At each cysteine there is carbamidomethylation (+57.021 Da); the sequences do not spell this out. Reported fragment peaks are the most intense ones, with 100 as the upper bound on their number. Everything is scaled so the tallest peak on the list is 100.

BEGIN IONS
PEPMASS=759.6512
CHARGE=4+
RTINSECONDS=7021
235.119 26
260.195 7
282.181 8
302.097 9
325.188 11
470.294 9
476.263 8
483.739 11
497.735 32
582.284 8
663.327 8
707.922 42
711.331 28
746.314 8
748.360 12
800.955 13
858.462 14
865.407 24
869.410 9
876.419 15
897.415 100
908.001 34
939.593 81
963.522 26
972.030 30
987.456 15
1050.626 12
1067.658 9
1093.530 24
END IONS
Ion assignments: 235.119 = int. PH | 260.195 = y2 | 302.097 = int. DGE | 325.188 = int. PVQ | 470.294 = y9++ | 476.263 = int. PHIQ | 497.735 = b8++ | 582.284 = b5 | 707.922 = y13++ | 711.331 = b6 | 800.955 = y15++ | 858.462 = y16++ | 869.410 = a7 | 897.415 = b7 | 908.001 = y17++ | 939.593 = y9 | 963.522 = y18-NH3++ | 972.030 = y18++ | 1050.626 = y10-NH3 | 1067.658 = y10 | 1093.530 = b9
Proposed peptide: ITTHEEWPVQVDGEPHIQPPGTITILK
Est. probability: 90%
Modified residues: none
Monoisotopic mass: 3034.5764 Da
Protein match: Diacylglycerol kinase (dgk-1, Q17860)
Protein positions: 855-881
Species: Caenorhabditis elegans
Observed mass: 3034.576 Da

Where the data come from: This sample is of Caenorhabditis elegans origin. The peptides come from proteins digested with trypsin. The spectra come from Q Exactive HF, and fragmentation was by HCD.